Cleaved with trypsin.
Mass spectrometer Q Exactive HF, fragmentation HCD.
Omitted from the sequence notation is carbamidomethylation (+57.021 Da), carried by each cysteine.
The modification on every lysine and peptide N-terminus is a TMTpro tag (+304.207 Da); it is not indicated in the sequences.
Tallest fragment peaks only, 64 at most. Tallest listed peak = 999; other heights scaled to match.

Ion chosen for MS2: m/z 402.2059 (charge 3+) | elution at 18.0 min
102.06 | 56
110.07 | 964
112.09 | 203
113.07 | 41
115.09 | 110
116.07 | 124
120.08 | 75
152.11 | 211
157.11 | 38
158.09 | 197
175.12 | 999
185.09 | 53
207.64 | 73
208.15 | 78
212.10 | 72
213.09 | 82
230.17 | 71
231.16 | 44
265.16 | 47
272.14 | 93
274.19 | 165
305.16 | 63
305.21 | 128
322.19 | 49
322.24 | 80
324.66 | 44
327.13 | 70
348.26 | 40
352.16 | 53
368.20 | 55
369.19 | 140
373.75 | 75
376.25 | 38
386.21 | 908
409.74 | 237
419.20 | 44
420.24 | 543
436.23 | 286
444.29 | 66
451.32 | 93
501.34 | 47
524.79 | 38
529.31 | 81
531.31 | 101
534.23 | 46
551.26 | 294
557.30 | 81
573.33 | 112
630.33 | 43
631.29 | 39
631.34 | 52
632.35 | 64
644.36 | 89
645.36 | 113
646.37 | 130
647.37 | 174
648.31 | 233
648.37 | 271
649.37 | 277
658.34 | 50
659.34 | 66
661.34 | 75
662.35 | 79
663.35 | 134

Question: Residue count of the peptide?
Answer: Peptide length = 7 residues.

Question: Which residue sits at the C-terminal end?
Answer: Arginine, written R.

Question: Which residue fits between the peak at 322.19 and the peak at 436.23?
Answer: The step is 114.04; asparagine (N) has residue mass 114.04 and matches it.

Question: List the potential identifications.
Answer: DHPDNFR
Conf.: almost certain, 99%
Close rivals: none

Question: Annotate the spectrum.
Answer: Imm-H 110.07 | Imm-R-NH3 112.09 | Imm-F 120.08 | y1-H2O 157.11 | y1-NH3 158.09 | y1 175.12 | internal PD-CO 185.09 | internal PD 213.09 | y2-NH3 305.16 | cleaved tag 305.21 | y2 322.19 | y5(2+) 324.66 | internal PDN 327.13 | y3-NH3 419.20 | b1 420.24 | y3 436.23 | a2 529.31 | y4-NH3 534.23 | y4 551.26 | b2 557.30 | y5-NH3 631.29 | y5 648.31

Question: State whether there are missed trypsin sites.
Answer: Missed sites: 0.

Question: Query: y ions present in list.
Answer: y1, y2, y3, y4 and y5.